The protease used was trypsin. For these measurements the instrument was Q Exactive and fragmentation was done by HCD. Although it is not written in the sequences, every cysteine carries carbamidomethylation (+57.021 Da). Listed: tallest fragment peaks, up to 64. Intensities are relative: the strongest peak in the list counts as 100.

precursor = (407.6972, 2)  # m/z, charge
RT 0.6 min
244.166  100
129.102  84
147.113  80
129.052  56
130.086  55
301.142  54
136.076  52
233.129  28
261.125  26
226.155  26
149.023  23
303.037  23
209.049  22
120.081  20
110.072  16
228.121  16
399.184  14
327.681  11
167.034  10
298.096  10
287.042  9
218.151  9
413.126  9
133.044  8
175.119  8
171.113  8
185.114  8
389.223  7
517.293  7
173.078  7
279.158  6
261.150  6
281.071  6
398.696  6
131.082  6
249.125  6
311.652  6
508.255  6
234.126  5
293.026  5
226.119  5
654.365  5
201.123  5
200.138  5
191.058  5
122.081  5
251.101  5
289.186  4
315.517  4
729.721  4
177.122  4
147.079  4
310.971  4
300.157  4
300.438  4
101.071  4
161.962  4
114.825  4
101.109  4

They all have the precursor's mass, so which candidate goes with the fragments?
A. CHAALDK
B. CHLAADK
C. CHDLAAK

C, peptide CHDLAAK. Tally of matched b and y ions: 5 for A, 5 for B and 8 for C.

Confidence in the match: very strong, 99%
Interpreted peaks: imm(K) at 101.11 | imm(H) at 110.07 | y_1-H2O at 129.10 | y_1-NH3 at 130.09 | a_1 at 133.04 | y_1 at 147.11 | y_2-H2O at 200.14 | y_2-NH3 at 201.12 | y_2 at 218.15 | y_3 at 289.19 | b_2 at 298.10 | internal DLA at 300.16 | y_6²⁺ at 327.68 | precursor-H2O²⁺ at 398.70 | precursor-NH3²⁺ at 399.18 | b_3 at 413.13 | y_5 at 517.29 | y_6 at 654.37